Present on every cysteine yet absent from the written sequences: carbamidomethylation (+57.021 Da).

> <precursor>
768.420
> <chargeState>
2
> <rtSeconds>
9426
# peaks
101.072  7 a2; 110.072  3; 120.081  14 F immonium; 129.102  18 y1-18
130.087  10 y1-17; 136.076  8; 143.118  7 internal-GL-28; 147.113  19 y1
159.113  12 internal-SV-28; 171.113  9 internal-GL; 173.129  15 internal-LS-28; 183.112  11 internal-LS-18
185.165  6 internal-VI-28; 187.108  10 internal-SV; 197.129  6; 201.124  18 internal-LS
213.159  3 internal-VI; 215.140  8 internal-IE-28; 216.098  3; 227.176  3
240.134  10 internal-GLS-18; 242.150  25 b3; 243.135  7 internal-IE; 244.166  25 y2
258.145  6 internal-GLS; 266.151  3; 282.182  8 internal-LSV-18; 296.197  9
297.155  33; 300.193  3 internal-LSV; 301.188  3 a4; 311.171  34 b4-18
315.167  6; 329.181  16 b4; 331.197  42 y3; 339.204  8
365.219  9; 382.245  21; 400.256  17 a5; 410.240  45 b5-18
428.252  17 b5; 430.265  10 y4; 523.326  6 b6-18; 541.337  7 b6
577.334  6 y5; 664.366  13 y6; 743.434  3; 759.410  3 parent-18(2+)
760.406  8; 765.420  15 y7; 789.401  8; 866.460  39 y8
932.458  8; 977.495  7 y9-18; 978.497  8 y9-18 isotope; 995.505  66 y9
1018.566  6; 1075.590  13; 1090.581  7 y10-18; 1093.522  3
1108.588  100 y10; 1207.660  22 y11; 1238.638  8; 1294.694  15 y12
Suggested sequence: AGLSVIETTSFVSPK
P(correct): 0.99
PTMs: none
Elemental formula: C69H114N16O23
Backbone bonds with an ion: 12 of 14
Organism: Homo sapiens
Precursor neutral mass: 1534.825 Da
Order not fixed by the main ion series: A1-L3

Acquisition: The sample was sourced from Homo sapiens. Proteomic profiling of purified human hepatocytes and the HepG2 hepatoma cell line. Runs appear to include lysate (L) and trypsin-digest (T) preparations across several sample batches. Conditions of this sample: method: Q Exactive, LC-MS/MS. The spectra were recorded with HCD fragmentation.